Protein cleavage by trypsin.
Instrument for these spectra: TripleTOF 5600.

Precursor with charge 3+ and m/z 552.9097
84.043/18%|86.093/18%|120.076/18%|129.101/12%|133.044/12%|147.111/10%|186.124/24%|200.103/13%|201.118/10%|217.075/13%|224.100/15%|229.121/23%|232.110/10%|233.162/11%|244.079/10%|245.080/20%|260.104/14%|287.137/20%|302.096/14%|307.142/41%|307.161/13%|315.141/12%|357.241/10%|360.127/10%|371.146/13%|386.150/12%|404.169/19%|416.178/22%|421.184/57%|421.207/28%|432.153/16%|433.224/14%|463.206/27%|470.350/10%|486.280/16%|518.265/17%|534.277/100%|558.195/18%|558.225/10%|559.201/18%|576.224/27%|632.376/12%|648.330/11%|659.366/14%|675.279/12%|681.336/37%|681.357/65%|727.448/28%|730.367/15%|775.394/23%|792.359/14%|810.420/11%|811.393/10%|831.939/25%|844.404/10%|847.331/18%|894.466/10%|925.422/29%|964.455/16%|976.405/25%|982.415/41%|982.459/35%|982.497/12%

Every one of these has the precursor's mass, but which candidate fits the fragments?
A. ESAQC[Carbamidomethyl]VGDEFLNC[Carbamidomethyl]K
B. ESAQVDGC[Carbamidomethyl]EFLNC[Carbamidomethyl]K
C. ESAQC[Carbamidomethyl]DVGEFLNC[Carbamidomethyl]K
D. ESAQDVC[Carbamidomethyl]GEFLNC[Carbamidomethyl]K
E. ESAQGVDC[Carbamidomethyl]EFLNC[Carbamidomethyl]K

A, namely ESAQC[Carbamidomethyl]VGDEFLNC[Carbamidomethyl]K.

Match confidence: very high
Assigned peaks: 534.277 y4; 421.184 y3; 307.142 y2; 982.415 y8; 681.336 y5; 925.422 y7; 463.206 y7^2; 416.178 b4; 847.331 b8; 84.043 imm E-18; 558.195 b5-18; 432.153 C[Carbamidomethyl]VGD internal; 302.096 GDE internal; 792.359 y6-18; 129.101 y1-18; 133.044 imm C(cam); 675.279 b6; 147.111 y1